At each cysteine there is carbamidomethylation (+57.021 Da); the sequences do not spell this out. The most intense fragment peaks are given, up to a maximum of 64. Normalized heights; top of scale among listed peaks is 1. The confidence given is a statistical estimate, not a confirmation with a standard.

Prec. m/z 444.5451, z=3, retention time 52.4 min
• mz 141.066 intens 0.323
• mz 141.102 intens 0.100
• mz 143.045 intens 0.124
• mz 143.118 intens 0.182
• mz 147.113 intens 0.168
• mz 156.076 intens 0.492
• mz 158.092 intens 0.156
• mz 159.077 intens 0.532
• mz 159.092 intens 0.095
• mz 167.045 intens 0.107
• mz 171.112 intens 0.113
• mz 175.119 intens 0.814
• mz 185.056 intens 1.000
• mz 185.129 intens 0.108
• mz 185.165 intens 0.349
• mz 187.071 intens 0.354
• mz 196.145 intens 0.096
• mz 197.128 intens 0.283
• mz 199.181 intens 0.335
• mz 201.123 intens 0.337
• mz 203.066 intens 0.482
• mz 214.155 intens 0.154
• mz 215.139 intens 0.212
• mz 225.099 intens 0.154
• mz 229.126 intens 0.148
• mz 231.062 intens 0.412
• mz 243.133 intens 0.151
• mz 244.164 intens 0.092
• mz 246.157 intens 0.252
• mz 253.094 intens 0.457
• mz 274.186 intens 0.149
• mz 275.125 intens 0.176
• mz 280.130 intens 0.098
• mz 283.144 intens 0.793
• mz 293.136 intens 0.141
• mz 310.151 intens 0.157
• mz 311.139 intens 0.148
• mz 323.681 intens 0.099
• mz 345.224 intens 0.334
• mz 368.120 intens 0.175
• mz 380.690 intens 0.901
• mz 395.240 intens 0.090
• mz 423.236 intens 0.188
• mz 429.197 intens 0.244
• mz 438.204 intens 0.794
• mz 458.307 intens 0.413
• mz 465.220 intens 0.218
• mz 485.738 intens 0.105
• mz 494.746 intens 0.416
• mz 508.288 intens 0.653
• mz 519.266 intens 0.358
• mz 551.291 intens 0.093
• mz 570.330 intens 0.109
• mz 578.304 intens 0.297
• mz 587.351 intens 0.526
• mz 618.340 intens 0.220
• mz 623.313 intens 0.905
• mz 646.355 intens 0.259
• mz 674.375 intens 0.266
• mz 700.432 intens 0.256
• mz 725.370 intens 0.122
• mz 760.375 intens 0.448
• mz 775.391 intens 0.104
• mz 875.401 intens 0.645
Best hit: DDLIDHDYVAR - 0.99
Modified residues: none
Elemental formula: C57H86N16O21
Theoretical neutral mass: 1330.6153 Da
Precursor error: -1.4 ppm
Bond coverage: 9 of 10
Taxon: Cupriavidus metallidurans
Precursor neutral mass: 1330.613 Da
Ions assigned: 143.118 is int(VA-CO); 158.092 is y1-NH3; 171.112 is int(VA); 175.119 is y1; 203.066 is a2; 225.099 is int(DH-CO); 229.126 is y2-NH3; 231.062 is b2; 246.157 is y2; 253.094 is int(DH); 345.224 is y3; 368.120 is int(DHD); 380.690 is y6++; 429.197 is y7-H2O++; 438.204 is y7++; 485.738 is y8-H2O++; 494.746 is y8++; 508.288 is y4; 551.291 is y9++; 623.313 is y5; 760.375 is y6; 875.401 is y7

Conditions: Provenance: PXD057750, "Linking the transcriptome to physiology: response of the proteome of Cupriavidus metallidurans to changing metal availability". In terms of species, the sample is from Cupriavidus metallidurans CH34. Recorded for this sample: medium: Tris-buffered mineral salt medium with sodium gluconate. The peptides result from digestion with trypsin. Instrument: Orbitrap Exploris 480, HCD.